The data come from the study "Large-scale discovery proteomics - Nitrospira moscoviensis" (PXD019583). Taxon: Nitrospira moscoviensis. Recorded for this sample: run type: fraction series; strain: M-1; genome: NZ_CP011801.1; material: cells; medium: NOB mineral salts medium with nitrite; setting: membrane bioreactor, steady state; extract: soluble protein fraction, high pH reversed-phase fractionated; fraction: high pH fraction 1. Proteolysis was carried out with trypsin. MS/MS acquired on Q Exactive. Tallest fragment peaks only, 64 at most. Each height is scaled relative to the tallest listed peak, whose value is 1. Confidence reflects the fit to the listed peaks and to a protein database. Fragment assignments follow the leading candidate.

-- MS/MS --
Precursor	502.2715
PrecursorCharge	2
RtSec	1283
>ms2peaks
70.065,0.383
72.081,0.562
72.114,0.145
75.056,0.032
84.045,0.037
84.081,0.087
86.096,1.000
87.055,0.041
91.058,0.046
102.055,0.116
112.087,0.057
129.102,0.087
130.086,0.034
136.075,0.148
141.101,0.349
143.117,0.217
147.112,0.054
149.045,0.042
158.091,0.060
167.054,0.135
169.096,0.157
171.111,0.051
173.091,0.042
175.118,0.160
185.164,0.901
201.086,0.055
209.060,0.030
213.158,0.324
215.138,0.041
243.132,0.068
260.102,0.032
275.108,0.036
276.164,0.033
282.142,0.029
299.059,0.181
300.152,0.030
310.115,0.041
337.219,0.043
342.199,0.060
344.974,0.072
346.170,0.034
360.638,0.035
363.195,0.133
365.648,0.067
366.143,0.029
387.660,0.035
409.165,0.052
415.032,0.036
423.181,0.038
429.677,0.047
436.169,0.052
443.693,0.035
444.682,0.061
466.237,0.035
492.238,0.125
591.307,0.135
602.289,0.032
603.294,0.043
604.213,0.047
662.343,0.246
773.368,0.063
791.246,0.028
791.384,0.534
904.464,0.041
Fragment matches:
y1 +R: 175.12
y2 +T: 276.16
y3 +S: 363.20
y4 +E: 492.24
y5 +V: 591.31
y6 +A: 662.34
y7 +E: 791.38
y8 +I: 904.46
b2 +VI: 213.16
b3 +E: 342.20
y1-NH3: 158.09
y3-NH3: 346.17
y7-H2O: 773.37
a2: 185.16
int(AV-CO): 143.12
int(AV): 171.11
int(EA-CO): 173.09
int(EA): 201.09
int(IE-CO): 215.14
int(IE): 243.13
int(EAV-H2O): 282.14
int(EAV): 300.15
V immonium: 72.08
E-H2O immonium: 84.05
L/I immonium: 86.10
E immonium: 102.06
R-NH3 immonium: 112.09
Sequence: VIEAVESTR
Assignment confidence: confident
Mods: none
Calculated mass: 1002.5346 Da
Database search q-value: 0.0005
Taxon: Nitrospira moscoviensis
Precursor neutral mass: 1002.528 Da
Order taken from the database: none